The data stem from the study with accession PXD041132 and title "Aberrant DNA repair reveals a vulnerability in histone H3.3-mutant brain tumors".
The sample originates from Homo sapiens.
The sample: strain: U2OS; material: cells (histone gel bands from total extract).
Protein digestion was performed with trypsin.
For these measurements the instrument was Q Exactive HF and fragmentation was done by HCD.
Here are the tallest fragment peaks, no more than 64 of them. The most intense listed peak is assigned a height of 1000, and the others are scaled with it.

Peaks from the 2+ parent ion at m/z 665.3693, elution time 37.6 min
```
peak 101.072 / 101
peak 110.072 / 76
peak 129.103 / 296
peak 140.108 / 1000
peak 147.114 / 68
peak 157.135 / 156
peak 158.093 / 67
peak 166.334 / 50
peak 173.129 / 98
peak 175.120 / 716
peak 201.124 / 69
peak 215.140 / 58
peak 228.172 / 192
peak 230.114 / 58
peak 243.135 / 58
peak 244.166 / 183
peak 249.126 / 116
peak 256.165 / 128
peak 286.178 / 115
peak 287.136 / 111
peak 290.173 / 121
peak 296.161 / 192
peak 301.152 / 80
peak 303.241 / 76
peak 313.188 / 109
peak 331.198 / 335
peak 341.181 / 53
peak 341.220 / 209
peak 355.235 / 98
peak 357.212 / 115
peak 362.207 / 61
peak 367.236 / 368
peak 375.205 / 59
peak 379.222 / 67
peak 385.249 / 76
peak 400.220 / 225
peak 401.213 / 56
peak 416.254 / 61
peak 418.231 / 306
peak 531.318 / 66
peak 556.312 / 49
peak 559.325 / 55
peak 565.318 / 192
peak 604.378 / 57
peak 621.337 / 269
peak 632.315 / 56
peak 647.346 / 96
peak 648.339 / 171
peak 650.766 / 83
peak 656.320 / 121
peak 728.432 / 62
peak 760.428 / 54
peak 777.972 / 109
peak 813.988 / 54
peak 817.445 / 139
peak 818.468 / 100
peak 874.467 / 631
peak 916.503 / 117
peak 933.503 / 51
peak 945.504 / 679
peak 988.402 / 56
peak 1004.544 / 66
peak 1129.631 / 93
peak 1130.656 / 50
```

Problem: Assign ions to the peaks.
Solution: {"y1+": 147.114, "y3+": 331.198, "y4+": 418.231, "y5+": 531.318, "y8+": 760.428, "y9+": 817.445, "y10+": 874.467, "y11+": 945.504, "y12+": 1129.631, "y12++": 565.318, "b2+": 201.124, "b3+": 385.249, "b9++": 400.220, "y1-H2O+": 129.103, "y3-H2O+": 313.188, "y12-H2O++": 556.312, "b3-H2O+": 367.236, "a2+": 173.129, "int(SAA)": 230.114, "int(AAL)": 256.165, "int(GSAA)": 287.136, "int(TK[Propionyl]A)": 357.212}

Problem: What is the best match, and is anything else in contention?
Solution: VTK[Propionyl]AGGSAALSPSK
Chance of being right: 0.90